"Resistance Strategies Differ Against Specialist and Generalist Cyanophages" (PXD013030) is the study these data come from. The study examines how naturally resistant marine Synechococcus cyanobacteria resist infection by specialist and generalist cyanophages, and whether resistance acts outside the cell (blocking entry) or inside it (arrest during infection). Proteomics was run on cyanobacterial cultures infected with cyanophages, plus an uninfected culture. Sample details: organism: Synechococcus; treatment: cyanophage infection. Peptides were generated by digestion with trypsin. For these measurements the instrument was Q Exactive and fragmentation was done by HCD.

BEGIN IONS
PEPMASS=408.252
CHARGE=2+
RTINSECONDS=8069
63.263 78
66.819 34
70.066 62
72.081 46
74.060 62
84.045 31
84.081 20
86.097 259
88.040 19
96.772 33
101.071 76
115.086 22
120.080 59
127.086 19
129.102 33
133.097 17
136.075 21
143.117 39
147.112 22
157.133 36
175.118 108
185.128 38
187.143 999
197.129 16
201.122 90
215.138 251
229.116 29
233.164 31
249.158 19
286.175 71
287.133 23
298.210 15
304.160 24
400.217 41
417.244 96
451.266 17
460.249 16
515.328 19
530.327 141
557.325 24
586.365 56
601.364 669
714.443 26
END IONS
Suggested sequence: TIVQQVK, 65%
Precursor neutral mass: 814.489 Da
Marked peaks:
| m/z | ion |
|---|---|
| 187.143 | a2 |
| 601.364 | y5 |
| 86.097 | imm. L/I |
| 215.138 | b2 |
| 101.071 | imm. Q |
| 74.060 | a1 |
| 72.081 | imm. V |
| 129.102 | y1-H2O |
| 84.045 | imm. Q-NH3 |
| 714.443 | y6 |
| 147.112 | y1 |
| 84.081 | imm. K-NH3 |
| 197.129 | b2-H2O |